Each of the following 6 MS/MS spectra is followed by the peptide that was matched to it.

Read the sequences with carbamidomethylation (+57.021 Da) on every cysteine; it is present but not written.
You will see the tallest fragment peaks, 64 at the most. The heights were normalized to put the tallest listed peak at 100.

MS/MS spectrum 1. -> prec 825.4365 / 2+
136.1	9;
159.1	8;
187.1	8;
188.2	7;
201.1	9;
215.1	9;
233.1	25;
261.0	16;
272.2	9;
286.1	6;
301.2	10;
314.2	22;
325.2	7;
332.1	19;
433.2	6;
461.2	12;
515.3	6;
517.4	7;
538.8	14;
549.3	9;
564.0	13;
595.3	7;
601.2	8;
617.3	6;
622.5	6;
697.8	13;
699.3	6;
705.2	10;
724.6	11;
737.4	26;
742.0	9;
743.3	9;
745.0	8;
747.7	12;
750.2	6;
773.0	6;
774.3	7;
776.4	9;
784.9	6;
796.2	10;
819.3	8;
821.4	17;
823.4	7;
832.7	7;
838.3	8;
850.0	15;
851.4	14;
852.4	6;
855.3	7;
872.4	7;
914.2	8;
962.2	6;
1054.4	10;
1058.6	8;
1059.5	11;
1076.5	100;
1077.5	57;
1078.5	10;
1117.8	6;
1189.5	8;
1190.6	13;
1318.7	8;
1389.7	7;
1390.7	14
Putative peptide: FIAELPQGYNTQLR (fairly confident)
Molecular formula: C75H116N20O22
Theoretical neutral mass: 1648.8573 Da
Protein's organism: Trichodesmium erythraeum
Order taken from the database: F1-I2, P6-Q7, G8-N10, T11-R14
Fragment ions:
136.1	9 (Imm-Y);
159.1	8 (?);
187.1	8 (?);
188.2	7 (?);
201.1	9 (?);
215.1	9 (?);
233.1	25 (a2);
261.0	16 (b2);
272.2	9 (?);
286.1	6 (?);
301.2	10 (?);
314.2	22 (b3-H2O);
325.2	7 (?);
332.1	19 (b3);
433.2	6 (a4);
461.2	12 (b4);
515.3	6 (?);
517.4	7 (y4);
538.8	14 (y9²⁺);
549.3	9 (?);
564.0	13 (?);
595.3	7 (y10²⁺);
601.2	8 (?);
617.3	6 (?);
622.5	6 (?);
697.8	13 (?);
699.3	6 (?);
705.2	10 (?);
724.6	11 (?);
737.4	26 (?);
742.0	9 (?);
743.3	9 (?);
745.0	8 (?);
747.7	12 (?);
750.2	6 (?);
773.0	6 (?);
774.3	7 (?);
776.4	9 (y6-H2O);
784.9	6 (?);
796.2	10 (?);
819.3	8 (?);
821.4	17 (?);
823.4	7 (?);
832.7	7 (?);
838.3	8 (?);
850.0	15 (?);
851.4	14 (y7);
852.4	6 (y7 iso1);
855.3	7 (?);
872.4	7 (?);
914.2	8 (?);
962.2	6 (?);
1054.4	10 (?);
1058.6	8 (y9-H2O);
1059.5	11 (y9-NH3);
1076.5	100 (y9);
1077.5	57 (y9 iso1);
1078.5	10 (?);
1117.8	6 (?);
1189.5	8 (y10);
1190.6	13 (?);
1318.7	8 (y11);
1389.7	7 (y12);
1390.7	14 (?)

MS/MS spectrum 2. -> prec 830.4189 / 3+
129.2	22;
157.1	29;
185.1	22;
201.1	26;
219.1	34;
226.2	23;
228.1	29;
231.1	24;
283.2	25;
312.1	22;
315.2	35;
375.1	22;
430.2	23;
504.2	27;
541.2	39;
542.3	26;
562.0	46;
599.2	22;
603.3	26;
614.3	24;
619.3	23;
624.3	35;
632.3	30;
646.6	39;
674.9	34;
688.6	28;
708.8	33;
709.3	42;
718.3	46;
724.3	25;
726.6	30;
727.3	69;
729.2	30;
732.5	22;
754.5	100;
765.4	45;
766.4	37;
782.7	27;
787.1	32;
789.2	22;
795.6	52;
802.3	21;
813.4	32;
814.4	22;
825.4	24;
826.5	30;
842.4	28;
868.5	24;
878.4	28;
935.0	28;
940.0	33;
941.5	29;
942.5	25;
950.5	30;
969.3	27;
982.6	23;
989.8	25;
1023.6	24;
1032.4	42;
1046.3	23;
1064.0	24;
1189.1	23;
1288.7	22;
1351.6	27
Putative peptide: LAENYQQLIETNRYPDGSHLK (fairly confident)
Molecular formula: C109H169N31O36
Theoretical neutral mass: 2488.2347 Da
Protein's organism: Trichodesmium erythraeum
Order taken from the database: E3-L8, T11-D16, G17-K21
Fragment ions:
129.2	22 (y1-H2O);
157.1	29 (a2);
185.1	22 (b2);
201.1	26 (?);
219.1	34 (?);
226.2	23 (?);
228.1	29 (?);
231.1	24 (?);
283.2	25 (?);
312.1	22 (?);
315.2	35 (?);
375.1	22 (?);
430.2	23 (y11³⁺);
504.2	27 (?);
541.2	39 (y5);
542.3	26 (?);
562.0	46 (?);
599.2	22 (?);
603.3	26 (?);
614.3	24 (?);
619.3	23 (?);
624.3	35 (?);
632.3	30 (?);
646.6	39 (?);
674.9	34 (?);
688.6	28 (?);
708.8	33 (y12²⁺);
709.3	42 (?);
718.3	46 (?);
724.3	25 (?);
726.6	30 (?);
727.3	69 (?);
729.2	30 (?);
732.5	22 (?);
754.5	100 (?);
765.4	45 (y13²⁺);
766.4	37 (?);
782.7	27 (?);
787.1	32 (?);
789.2	22 (?);
795.6	52 (?);
802.3	21 (?);
813.4	32 (?);
814.4	22 (?);
825.4	24 (?);
826.5	30 (?);
842.4	28 (?);
868.5	24 (?);
878.4	28 (?);
935.0	28 (?);
940.0	33 (?);
941.5	29 (?);
942.5	25 (?);
950.5	30 (?);
969.3	27 (?);
982.6	23 (?);
989.8	25 (?);
1023.6	24 (?);
1032.4	42 (?);
1046.3	23 (?);
1064.0	24 (?);
1189.1	23 (y20²⁺);
1288.7	22 (?);
1351.6	27 (?)

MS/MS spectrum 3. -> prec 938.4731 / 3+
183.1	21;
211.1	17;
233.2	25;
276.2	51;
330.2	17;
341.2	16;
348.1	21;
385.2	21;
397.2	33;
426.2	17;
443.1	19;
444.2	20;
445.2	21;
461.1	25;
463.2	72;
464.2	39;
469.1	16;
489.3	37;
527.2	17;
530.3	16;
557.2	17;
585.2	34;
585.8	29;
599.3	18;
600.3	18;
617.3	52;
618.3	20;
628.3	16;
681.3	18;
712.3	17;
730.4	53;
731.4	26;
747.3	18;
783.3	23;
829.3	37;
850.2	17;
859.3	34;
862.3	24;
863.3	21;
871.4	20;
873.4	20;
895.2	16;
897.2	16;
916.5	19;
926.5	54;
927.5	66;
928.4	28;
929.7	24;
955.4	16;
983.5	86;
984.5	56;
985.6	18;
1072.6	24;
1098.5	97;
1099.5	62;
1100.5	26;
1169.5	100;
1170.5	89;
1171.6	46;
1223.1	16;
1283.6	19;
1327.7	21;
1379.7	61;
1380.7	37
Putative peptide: SGANMIELGVPYSDPLADGPVIQAAATR (fairly confident)
Molecular formula: C122H197N33O41S
Theoretical neutral mass: 2812.4065 Da
Protein's organism: Trichodesmium erythraeum
Order taken from the database: S1-M5, I6-G9, V10-D14, P15-L16, T27-R28
Fragment ions:
183.1	21 (?);
211.1	17 (?);
233.2	25 (?);
276.2	51 (y2);
330.2	17 (b4 or y3-NH3);
341.2	16 (?);
348.1	21 (?);
385.2	21 (?);
397.2	33 (?);
426.2	17 (?);
443.1	19 (b5-H2O);
444.2	20 (b5-NH3);
445.2	21 (?);
461.1	25 (b5);
463.2	72 (?);
464.2	39 (?);
469.1	16 (?);
489.3	37 (y5);
527.2	17 (?);
530.3	16 (?);
557.2	17 (b6-NH3);
585.2	34 (y12²⁺);
585.8	29 (?);
599.3	18 (y6-H2O);
600.3	18 (y6-NH3);
617.3	52 (y6);
618.3	20 (y6 iso1);
628.3	16 (?);
681.3	18 (y14-H2O²⁺);
712.3	17 (y7-H2O);
730.4	53 (y7);
731.4	26 (y7 iso1);
747.3	18 (?);
783.3	23 (?);
829.3	37 (y8);
850.2	17 (?);
859.3	34 (?);
862.3	24 (?);
863.3	21 (?);
871.4	20 (?);
873.4	20 (b9);
895.2	16 (?);
897.2	16 (?);
916.5	19 (?);
926.5	54 (y9);
927.5	66 (?);
928.4	28 (?);
929.7	24 (?);
955.4	16 (b10-NH3);
983.5	86 (y10);
984.5	56 (y10 iso1);
985.6	18 (?);
1072.6	24 (?);
1098.5	97 (y11);
1099.5	62 (y11 iso1);
1100.5	26 (?);
1169.5	100 (y12);
1170.5	89 (y12 iso1);
1171.6	46 (?);
1223.1	16 (?);
1283.6	19 (?);
1327.7	21 (?);
1379.7	61 (y14);
1380.7	37 (y14 iso1)

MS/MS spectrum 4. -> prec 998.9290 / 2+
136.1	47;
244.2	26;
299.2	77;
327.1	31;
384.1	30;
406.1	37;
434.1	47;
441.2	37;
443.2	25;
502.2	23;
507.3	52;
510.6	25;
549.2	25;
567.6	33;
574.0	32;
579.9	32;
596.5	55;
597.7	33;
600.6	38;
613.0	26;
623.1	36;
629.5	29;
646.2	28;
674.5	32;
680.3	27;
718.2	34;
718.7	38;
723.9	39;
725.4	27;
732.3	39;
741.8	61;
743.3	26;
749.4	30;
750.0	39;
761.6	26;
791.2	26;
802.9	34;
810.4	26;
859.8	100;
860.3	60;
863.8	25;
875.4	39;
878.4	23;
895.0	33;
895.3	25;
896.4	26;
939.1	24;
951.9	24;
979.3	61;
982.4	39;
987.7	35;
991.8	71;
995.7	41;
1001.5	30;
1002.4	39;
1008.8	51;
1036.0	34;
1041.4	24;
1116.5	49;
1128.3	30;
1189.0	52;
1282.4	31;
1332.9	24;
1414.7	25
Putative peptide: YYNQNCYLENQCLSK (fairly confident)
Molecular formula: C85H125N23O29S2
Theoretical neutral mass: 1995.8455 Da
Protein's organism: Trichodesmium erythraeum
Order taken from the database: Q4-Y7, N10-Q11, C12-K15
Fragment ions:
136.1	47 (?);
244.2	26 (?);
299.2	77 (a2);
327.1	31 (b2);
384.1	30 (?);
406.1	37 (?);
434.1	47 (?);
441.2	37 (b3);
443.2	25 (?);
502.2	23 (?);
507.3	52 (y4);
510.6	25 (?);
549.2	25 (?);
567.6	33 (?);
574.0	32 (?);
579.9	32 (?);
596.5	55 (?);
597.7	33 (?);
600.6	38 (?);
613.0	26 (?);
623.1	36 (?);
629.5	29 (?);
646.2	28 (?);
674.5	32 (?);
680.3	27 (?);
718.2	34 (?);
718.7	38 (?);
723.9	39 (?);
725.4	27 (?);
732.3	39 (?);
741.8	61 (?);
743.3	26 (?);
749.4	30 (y6);
750.0	39 (?);
761.6	26 (?);
791.2	26 (?);
802.9	34 (?);
810.4	26 (?);
859.8	100 (?);
860.3	60 (?);
863.8	25 (?);
875.4	39 (?);
878.4	23 (y7);
895.0	33 (?);
895.3	25 (?);
896.4	26 (?);
939.1	24 (?);
951.9	24 (?);
979.3	61 (?);
982.4	39 (?);
987.7	35 (?);
991.8	71 (y8);
995.7	41 (?);
1001.5	30 (?);
1002.4	39 (?);
1008.8	51 (?);
1036.0	34 (?);
1041.4	24 (?);
1116.5	49 (?);
1128.3	30 (?);
1189.0	52 (?);
1282.4	31 (?);
1332.9	24 (?);
1414.7	25 (?)

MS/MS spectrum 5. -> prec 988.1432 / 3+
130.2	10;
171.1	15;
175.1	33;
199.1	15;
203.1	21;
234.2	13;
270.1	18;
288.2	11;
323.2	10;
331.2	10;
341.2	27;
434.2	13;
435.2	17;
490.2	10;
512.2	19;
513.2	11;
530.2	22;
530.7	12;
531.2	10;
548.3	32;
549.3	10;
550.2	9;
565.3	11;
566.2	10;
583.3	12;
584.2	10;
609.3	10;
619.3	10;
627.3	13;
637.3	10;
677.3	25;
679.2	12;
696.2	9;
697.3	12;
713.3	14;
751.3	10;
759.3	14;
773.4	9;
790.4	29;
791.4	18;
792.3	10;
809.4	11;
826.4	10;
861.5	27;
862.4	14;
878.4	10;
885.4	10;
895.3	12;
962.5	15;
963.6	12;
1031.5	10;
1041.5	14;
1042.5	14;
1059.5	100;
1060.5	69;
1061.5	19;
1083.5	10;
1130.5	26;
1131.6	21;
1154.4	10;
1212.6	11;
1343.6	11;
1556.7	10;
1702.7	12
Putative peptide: MATGEFICLLDHDDTLAPTALENSLSK (confident)
Molecular formula: C127H204N32O45S2
Theoretical neutral mass: 2961.4100 Da
Protein's organism: Trichodesmium erythraeum
Order taken from the database: M1-A2, T3-E5, I7-L9, L10-L16, S24-L25, S26-K27
Fragment ions:
130.2	10 (?);
171.1	15 (?);
175.1	33 (a2);
199.1	15 (?);
203.1	21 (b2);
234.2	13 (y2);
270.1	18 (?);
288.2	11 (?);
323.2	10 (?);
331.2	10 (?);
341.2	27 (?);
434.2	13 (y4);
435.2	17 (?);
490.2	10 (b5);
512.2	19 (b9²⁺);
513.2	11 (?);
530.2	22 (y5-H2O or y10²⁺);
530.7	12 (?);
531.2	10 (?);
548.3	32 (y5);
549.3	10 (y5 iso1);
550.2	9 (?);
565.3	11 (?);
566.2	10 (?);
583.3	12 (?);
584.2	10 (?);
609.3	10 (a6);
619.3	10 (b6-H2O);
627.3	13 (?);
637.3	10 (b6);
677.3	25 (y6);
679.2	12 (?);
696.2	9 (?);
697.3	12 (?);
713.3	14 (?);
751.3	10 (?);
759.3	14 (?);
773.4	9 (y7-NH3);
790.4	29 (y7);
791.4	18 (y7 iso1);
792.3	10 (?);
809.4	11 (?);
826.4	10 (?);
861.5	27 (y8);
862.4	14 (y8 iso1);
878.4	10 (?);
885.4	10 (?);
895.3	12 (?);
962.5	15 (y9);
963.6	12 (y9 iso1);
1031.5	10 (?);
1041.5	14 (y10-H2O);
1042.5	14 (y10-NH3 or b19-H2O²⁺);
1059.5	100 (y10);
1060.5	69 (y10 iso1);
1061.5	19 (?);
1083.5	10 (?);
1130.5	26 (y11);
1131.6	21 (y11 iso1);
1154.4	10 (?);
1212.6	11 (?);
1343.6	11 (?);
1556.7	10 (?);
1702.7	12 (?)

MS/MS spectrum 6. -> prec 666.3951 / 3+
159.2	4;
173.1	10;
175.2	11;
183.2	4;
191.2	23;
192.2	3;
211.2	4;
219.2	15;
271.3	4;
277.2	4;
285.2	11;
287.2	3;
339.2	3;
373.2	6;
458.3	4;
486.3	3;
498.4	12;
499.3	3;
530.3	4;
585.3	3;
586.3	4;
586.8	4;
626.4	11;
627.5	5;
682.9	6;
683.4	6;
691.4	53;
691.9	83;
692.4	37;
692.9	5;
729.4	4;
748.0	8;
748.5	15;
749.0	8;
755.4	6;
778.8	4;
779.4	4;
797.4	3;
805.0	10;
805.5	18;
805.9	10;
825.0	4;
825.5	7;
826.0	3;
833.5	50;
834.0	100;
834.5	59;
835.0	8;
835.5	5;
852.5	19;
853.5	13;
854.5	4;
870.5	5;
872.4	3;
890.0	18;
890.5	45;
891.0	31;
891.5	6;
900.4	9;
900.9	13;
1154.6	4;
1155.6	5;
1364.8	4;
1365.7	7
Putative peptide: AFIGNLPIYRPGLSPILR (confident)
Molecular formula: C95H153N25O22
Theoretical neutral mass: 1996.1622 Da
Protein's organism: Trichodesmium erythraeum
Order taken from the database: A1-F2, P7-I8, Y9-R10, G12-L13, P15-L17
Fragment ions:
159.2	4 (?);
173.1	10 (?);
175.2	11 (y1);
183.2	4 (?);
191.2	23 (a2);
192.2	3 (?);
211.2	4 (?);
219.2	15 (b2);
271.3	4 (y2-NH3);
277.2	4 (?);
285.2	11 (?);
287.2	3 (?);
339.2	3 (?);
373.2	6 (?);
458.3	4 (?);
486.3	3 (?);
498.4	12 (y4);
499.3	3 (y4 iso1);
530.3	4 (?);
585.3	3 (y5);
586.3	4 (y10²⁺);
586.8	4 (?);
626.4	11 (?);
627.5	5 (?);
682.9	6 (?);
683.4	6 (?);
691.4	53 (?);
691.9	83 (y12²⁺);
692.4	37 (?);
692.9	5 (?);
729.4	4 (?);
748.0	8 (y13²⁺);
748.5	15 (?);
749.0	8 (?);
755.4	6 (y7);
778.8	4 (?);
779.4	4 (?);
797.4	3 (?);
805.0	10 (?);
805.5	18 (y14²⁺);
805.9	10 (?);
825.0	4 (?);
825.5	7 (?);
826.0	3 (?);
833.5	50 (?);
834.0	100 (y15²⁺);
834.5	59 (y8-H2O);
835.0	8 (?);
835.5	5 (?);
852.5	19 (y8);
853.5	13 (y8 iso1);
854.5	4 (?);
870.5	5 (?);
872.4	3 (?);
890.0	18 (?);
890.5	45 (y16²⁺);
891.0	31 (?);
891.5	6 (?);
900.4	9 (?);
900.9	13 (?);
1154.6	4 (?);
1155.6	5 (?);
1364.8	4 (y12-NH3);
1365.7	7 (?)

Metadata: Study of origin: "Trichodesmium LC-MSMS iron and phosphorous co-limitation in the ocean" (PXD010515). In terms of species, the sample is from Trichodesmium erythraeum IMS101. Experimental condition: strain: IMS101. The proteins underwent trypsin digestion. Acquisition instrument: Orbitrap Fusion. Fragment masses are of low resolution, good to about 0.5 m/z.